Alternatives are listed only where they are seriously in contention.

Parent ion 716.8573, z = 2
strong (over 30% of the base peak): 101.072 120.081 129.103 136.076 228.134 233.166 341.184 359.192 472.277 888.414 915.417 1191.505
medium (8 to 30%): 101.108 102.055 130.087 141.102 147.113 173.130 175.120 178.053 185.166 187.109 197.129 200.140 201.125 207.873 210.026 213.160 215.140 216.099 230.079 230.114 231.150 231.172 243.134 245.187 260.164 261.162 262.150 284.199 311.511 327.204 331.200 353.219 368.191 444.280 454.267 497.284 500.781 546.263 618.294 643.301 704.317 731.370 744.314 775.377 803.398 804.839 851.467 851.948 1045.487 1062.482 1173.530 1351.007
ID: KIEFPNPSEESR [0.99]
Mods: none
Chemical formula: C62H97N17O22
Theoretical neutral mass: 1431.6994 Da
Precursor error: +0.4 ppm
Explained intensity: 20%
Bond coverage: 6 of 11
Precursor neutral mass: 1431.700 Da
Residues the ladder does not order: K1-I2, P5-N6, P7-E10
Ion assignments:
m/z 101.108: a1
m/z 102.055: imm E
m/z 120.081: imm F
m/z 175.120: y1
m/z 262.150: y2
m/z 353.219: b3-H2O
m/z 704.317: y6
m/z 915.417: y8
m/z 1062.482: y9
m/z 1173.530: y10-H2O
m/z 1191.505: y10

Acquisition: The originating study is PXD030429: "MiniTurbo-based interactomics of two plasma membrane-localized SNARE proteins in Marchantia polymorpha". Taxon: Marchantia polymorpha. Peptides were generated by digestion with trypsin. Spectra were recorded on Q Exactive using HCD fragmentation.